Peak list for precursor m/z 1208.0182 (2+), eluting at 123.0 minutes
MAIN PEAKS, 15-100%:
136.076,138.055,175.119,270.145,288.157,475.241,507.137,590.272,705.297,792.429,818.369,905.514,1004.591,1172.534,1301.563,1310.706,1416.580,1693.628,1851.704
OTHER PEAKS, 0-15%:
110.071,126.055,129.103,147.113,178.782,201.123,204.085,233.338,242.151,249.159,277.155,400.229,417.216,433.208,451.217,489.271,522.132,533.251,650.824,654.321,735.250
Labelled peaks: 136.076: imm Y, 175.119: y1, 201.123: SI internal, 242.151: QL internal, 249.159: IY-CO internal, 270.145: b3-H2O, 277.155: IY internal, 288.157: b3, 433.208: b4-H2O, 451.217: b4, 475.241: y3, 522.132: C[Methylthio]QDE internal, 590.272: y4, 705.297: y5, 818.369: y6, 1172.534: y9, 1301.563: y10, 1416.580: y11, 1693.628: y13, 1851.704: y15
Peptide: SSIYLGTC[Methylthio]QDEPEQLDDWNR - confident, 99%
Mass error: +2.6 ppm
Explained intensity: 72%
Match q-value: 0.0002

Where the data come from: Organism(s): Gallus gallus. Sample details: strain: specific-pathogen-free White Leghorn; material: spleen; time: 4 days post-infection. Digestion enzyme: trypsin. Measured on Q Exactive.